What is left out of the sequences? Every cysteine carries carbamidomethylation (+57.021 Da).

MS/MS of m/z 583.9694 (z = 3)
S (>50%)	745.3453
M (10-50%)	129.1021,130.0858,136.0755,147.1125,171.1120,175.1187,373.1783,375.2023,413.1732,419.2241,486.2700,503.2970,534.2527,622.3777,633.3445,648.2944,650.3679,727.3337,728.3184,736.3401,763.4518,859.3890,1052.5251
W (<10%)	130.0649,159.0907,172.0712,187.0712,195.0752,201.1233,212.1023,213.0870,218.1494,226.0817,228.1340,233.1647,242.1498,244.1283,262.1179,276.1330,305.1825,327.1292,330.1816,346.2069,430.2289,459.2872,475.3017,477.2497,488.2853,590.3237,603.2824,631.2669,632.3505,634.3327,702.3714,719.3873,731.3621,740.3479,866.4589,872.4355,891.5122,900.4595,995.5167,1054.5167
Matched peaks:
* 147.1125 = y1 +K
* 305.1825 = y3 +GT
* 419.2241 = y4 +N
* 534.2527 = y5 +D
* 648.2944 = y6 +N
* 745.3453 = y7 +P
* 373.1783 = y7^2
* 859.3890 = y8 +N
* 503.2970 = b4
* 650.3679 = b5 +F
* 763.4518 = b6 +L
* 891.5122 = b7 +Q
* 129.1021 = y1-H2O
* 130.0858 = y1-NH3
* 631.2669 = y6-NH3
* 727.3337 = y7-H2O
* 728.3184 = y7-NH3
* 486.2700 = b4-NH3
* 632.3505 = b5-H2O
* 633.3445 = b5-NH3
* 475.3017 = a4
* 172.0712 = int(NG)
* 212.1023 = int(NP)
* 228.1340 = int(NL)
* 242.1498 = int(LQ)
* 262.1179 = int(FN)
* 327.1292 = int(PND)
* 375.2023 = int(FNL)
* 488.2853 = int(NLFL)
Candidate: KFNLFLQNPNDNGTK
Probability: 99%
Runners-up: nothing close
PTMs: none; Elemental formula: C78H120N22O24; Calculated monoisotopic mass: 1748.8846 Da; Precursor mass error: +1.0 ppm; Backbone bonds with an ion: 10 of 14; Source protein: CLIC2 (MEDL_67841, A0A8S3VMX2); Protein's organism: Mytilus edulis; Neutral mass: 1748.886 Da; Order not fixed by the main ion series: K1-L4, G13-T14

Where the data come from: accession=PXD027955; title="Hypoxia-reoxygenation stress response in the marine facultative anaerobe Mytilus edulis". The sample under study is from Mytilus edulis. Conditions of this sample: material: digestive gland mitochondria; extract: phosphoprotein enrichment; treatment: normoxic control. Peptides were generated by digestion with trypsin. Note that the instrument was Q Exactive.